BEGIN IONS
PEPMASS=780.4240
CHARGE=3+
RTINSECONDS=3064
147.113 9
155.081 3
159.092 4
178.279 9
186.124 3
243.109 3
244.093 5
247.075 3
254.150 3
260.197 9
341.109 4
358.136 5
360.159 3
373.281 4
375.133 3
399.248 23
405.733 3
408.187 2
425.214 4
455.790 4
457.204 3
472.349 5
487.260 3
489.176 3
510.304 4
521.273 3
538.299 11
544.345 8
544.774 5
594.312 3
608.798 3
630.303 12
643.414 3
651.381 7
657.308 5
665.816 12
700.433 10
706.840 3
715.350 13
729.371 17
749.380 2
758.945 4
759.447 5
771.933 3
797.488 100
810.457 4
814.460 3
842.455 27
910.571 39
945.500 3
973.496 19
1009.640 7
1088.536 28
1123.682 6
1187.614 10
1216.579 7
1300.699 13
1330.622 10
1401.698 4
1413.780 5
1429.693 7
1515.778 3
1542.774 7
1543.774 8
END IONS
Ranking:
- GRMLGDVLMDQNVLPGVGNIIK	99%
Elemental formula: C101H175N29O30S2
Calculated monoisotopic mass: 2338.2501 Da
Precursor error: +0.0 ppm
Share of listed intensity explained: 76%
Cleavages seen: 14 of 21
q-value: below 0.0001
Source protein: Endonuclease 8-like 3 (NEIL3, Q8TAT5)
Organism: Homo sapiens
Order taken from the database: G1-D6, D10-Q11, G18-N19
Explained peaks: 147.113 [y1], 260.197 [y2], 373.281 [y3], 544.345 [y5], 643.414 [y6], 700.433 [y7], 797.488 [y8], 399.248 [y8²⁺], 910.571 [y9], 455.790 [y9²⁺], 1009.640 [y10], 1123.682 [y11], 630.303 [b6], 729.371 [b7], 842.455 [b8], 973.496 [b9], 1216.579 [b11], 608.798 [b11²⁺], 1330.622 [b12], 665.816 [b12²⁺], 1429.693 [b13], 715.350 [b13²⁺], 1542.774 [b14], 657.308 [b12-NH3²⁺], 706.840 [b13-NH3²⁺], 814.460 [a8], 945.500 [a9], 1401.698 [a13], 155.081 [int(PG)], 243.109 [int(QN)], 244.093 [int(DQ)], 247.075 [int(MD)], 254.150 [int(PGV)], 358.136 [int(DQN)], 360.159 [int(LMD)], 375.133 [int(MDQ)], 425.214 [int(PGVGN)], 457.204 [int(DQNV)], 489.176 [int(MDQN)], 538.299 [int(PGVGNI)], 1543.774 [b14 isotope]

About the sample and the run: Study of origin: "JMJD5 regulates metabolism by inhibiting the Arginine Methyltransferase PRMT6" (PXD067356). Organisms in this study: Homo sapiens and Mus musculus. Proteolytic enzyme: trypsin. Mass spectrometer Orbitrap Fusion Lumos, fragmentation HCD.